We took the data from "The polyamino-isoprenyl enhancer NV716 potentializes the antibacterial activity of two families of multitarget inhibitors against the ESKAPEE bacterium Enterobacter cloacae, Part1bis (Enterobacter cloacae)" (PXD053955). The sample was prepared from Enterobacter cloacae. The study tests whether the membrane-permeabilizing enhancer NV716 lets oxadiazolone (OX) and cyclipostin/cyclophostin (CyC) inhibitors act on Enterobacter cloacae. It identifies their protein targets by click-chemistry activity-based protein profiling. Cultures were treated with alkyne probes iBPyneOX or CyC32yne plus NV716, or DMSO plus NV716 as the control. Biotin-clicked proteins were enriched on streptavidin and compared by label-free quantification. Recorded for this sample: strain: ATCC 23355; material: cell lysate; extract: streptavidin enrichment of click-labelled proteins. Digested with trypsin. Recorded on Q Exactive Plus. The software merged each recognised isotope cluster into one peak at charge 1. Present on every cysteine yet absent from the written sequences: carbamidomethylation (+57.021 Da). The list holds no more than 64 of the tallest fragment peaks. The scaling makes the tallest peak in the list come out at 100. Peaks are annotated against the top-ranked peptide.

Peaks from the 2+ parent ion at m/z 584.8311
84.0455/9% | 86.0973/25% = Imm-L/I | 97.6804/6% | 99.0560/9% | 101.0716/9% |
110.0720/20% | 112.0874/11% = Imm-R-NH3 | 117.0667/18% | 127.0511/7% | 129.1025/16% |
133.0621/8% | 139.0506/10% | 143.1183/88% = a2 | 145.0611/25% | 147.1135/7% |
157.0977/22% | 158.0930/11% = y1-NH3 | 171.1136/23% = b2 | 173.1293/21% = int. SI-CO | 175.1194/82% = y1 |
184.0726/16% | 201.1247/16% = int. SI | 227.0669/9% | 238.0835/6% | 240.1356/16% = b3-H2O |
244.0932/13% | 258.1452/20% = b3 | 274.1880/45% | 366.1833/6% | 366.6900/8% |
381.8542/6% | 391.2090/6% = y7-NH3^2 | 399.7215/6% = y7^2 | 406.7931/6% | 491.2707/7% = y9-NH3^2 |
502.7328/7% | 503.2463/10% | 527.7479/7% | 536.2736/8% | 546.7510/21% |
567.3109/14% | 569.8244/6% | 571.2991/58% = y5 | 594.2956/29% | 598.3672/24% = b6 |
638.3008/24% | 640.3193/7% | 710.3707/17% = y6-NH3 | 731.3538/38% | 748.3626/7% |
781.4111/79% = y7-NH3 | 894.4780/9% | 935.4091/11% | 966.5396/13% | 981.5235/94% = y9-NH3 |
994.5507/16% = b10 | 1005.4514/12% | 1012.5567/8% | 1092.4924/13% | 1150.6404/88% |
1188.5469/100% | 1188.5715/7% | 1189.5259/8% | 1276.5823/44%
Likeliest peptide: AVSIARPNNAR
P(correct): 0.98
Chemical formula: C48H85N19O15
Precursor error: +0.3 ppm
Share of listed intensity explained: 44%
Bond coverage: 5 of 10
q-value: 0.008
Observed mass: 1167.648 Da